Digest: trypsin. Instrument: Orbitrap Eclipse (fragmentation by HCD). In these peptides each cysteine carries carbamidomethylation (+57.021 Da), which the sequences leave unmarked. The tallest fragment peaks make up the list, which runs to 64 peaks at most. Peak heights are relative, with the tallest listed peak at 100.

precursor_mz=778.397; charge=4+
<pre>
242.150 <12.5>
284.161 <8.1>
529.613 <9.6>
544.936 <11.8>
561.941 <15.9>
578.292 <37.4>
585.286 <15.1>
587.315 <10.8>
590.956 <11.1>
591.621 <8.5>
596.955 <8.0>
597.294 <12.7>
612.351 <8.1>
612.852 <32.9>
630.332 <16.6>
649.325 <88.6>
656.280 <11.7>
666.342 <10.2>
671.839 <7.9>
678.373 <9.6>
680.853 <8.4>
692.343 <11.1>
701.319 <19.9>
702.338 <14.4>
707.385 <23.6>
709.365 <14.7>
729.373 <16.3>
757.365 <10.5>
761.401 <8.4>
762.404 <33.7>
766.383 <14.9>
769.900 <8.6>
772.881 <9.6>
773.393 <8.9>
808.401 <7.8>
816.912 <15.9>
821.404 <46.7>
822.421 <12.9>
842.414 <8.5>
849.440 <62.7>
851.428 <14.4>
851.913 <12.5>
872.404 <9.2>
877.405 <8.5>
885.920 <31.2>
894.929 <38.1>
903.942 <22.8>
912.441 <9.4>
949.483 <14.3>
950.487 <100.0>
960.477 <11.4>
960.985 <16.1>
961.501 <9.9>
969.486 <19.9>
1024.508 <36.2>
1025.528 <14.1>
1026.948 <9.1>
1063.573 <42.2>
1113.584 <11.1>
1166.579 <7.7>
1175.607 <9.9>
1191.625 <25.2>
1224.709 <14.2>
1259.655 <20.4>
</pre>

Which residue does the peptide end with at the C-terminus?
Residue: arginine (R).

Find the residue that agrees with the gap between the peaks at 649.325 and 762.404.
That is a gap of 113.079, so it matches leucine or isoleucine (L/I) (residue mass 113.084).

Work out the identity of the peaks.
y_5	578.292
y_6 +A	649.325
y_7 +I	762.404
y_8 +S	849.440
y_9 +T	950.487
y_10 +I	1063.573
y_11 +Q	1191.625
y_23^3	822.421
y_27^3	961.501
b_8	912.441
b_11 +TVF	1259.655
b_11^2	630.332
b_13^2 +AS	709.365
b_14^2 +N	766.383
b_15^2 +T	816.912
b_15^3	544.936
b_17^2 +SS	903.942
b_18^2 +L	960.477
b_19^2 +Q	1024.508
y_11-H2O^2	587.315
b_14-H2O^2	757.365
b_15-NH3^2	808.401
b_16-H2O^2	851.428
b_16-NH3^2	851.913
b_17-H2O^2	894.929
b_22-NH3^2	1166.579
int. LQ	242.150
b_18^2 M+1	960.985

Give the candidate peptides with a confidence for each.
{"LDKFAAEHTVFASNTSSLQITSIANSTTR": "almost certain"}

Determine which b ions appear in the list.
b8, b11, b13, b14, b15, b17, b18 and b19.

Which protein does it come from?
Hydroxyacyl-coenzyme A dehydrogenase, mitochondrial (Hadh, A0A9J7F9H9), residues 134 to 162; number of other genes with the same peptide: 3.